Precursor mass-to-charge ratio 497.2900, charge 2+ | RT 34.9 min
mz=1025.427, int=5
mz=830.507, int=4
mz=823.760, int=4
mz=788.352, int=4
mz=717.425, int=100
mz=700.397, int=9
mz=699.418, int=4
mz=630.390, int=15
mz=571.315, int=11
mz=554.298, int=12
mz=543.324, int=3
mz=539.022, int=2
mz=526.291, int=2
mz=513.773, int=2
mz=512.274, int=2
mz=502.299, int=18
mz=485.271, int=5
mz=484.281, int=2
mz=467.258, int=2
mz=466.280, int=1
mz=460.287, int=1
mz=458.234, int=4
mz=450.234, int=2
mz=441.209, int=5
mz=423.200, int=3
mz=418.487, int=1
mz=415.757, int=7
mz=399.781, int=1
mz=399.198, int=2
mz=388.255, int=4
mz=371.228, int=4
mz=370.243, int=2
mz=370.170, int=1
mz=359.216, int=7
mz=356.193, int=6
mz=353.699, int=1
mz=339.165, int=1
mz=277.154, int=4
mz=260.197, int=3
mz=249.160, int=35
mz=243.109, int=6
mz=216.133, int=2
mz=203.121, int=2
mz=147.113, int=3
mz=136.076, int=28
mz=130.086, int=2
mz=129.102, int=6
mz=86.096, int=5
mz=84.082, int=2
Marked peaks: {"y1": 147.113, "y2": 260.197, "y3": 388.255, "y4": 502.299, "y5": 630.390, "y6": 717.425, "y6++": 359.216, "y7": 830.507, "y7++": 415.757, "b2": 277.154, "y1-H2O": 129.102, "y1-NH3": 130.086, "y3-H2O": 370.243, "y3-NH3": 371.228, "y4-NH3": 485.271, "y6-H2O": 699.418, "y6-NH3": 700.397, "a2": 249.160, "int. SK": 216.133, "int. NQ": 243.109, "int. NQL": 356.193, "int. SKNQ": 458.234, "imm K-NH3": 84.082, "imm L/I": 86.096, "imm Y": 136.076}
ID: YLSKNQLK
Estimated confidence: confident
Other candidates: nothing close
Molecular formula: C45H76N12O13
Calculated mass: 992.5655 Da
Matched intensity: 80%
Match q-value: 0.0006
Protein match: Decorin (Dcn, P28654)
Position in protein: 130-137
Species: Mus musculus
Observed mass: 992.565 Da
Stretches of unproven order: none

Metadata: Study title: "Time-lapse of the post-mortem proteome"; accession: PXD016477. Organism of origin: Mus musculus. Conditions of this sample: strain: CBB6F1; material: mandible (dentary); genotype: wild type; treatment: post-mortem at 21 °C; time: 24 h post-mortem. The protease here was trypsin. The instrument was Q Exactive.